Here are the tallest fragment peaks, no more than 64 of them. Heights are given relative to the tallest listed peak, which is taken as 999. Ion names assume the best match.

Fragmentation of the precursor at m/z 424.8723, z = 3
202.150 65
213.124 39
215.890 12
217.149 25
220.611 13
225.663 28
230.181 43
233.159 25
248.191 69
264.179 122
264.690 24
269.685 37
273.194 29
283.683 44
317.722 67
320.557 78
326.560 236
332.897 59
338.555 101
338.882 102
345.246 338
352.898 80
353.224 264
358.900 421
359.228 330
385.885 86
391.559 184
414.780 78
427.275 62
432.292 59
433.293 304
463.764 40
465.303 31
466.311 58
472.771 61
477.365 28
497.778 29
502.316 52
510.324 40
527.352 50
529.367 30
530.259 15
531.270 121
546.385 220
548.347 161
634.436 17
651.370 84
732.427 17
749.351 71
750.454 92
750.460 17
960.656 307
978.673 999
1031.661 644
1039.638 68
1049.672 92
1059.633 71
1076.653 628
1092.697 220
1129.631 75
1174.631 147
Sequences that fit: no reliable match

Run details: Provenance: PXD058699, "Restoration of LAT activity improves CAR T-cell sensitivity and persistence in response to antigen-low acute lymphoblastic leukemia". Source organism: Homo sapiens. Digestion: trypsin. The instrument used was Q Exactive HF-X. Note that fragments of known charge are reported as if singly charged.